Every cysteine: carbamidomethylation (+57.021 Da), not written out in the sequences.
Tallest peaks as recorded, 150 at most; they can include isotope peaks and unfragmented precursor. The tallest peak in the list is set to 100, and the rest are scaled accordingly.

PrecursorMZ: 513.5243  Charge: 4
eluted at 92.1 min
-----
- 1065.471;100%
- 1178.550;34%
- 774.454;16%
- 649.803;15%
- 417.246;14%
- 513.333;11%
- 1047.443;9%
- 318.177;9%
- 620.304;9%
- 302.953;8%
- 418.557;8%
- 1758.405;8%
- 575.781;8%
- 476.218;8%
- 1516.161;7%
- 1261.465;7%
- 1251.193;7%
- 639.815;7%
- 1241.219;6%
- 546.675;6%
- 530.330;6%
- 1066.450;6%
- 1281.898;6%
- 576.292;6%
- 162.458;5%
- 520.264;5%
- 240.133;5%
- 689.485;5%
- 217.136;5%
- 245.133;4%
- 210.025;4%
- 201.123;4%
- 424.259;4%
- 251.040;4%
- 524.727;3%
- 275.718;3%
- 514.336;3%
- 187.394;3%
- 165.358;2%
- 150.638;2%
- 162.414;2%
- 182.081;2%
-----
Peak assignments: 318.177 is y3, 417.246 is y4, 530.330 is y5, 774.454 is y7, 476.218 is b8++, 1065.471 is b9, 1178.550 is b10, 524.727 is b9-NH3++, 217.136 is int(IM-CO), 245.133 is int(IM)
Ranking:
#1 ELRDHADNNIVIMLVGNK, 90%
Modifications: none; Elemental formula: C87H147N27O28S; Calculated mass: 2050.0630 Da; Explained intensity: 51%; Bond coverage: 7 of 17

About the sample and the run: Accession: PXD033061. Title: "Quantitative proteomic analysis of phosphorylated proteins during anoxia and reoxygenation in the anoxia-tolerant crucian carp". Organism: Carassius carassius. Sample conditions: material: brain; extract: phosphopeptides (TiO2 enrichment). Proteolytic enzyme: trypsin. Data were collected on Q Exactive.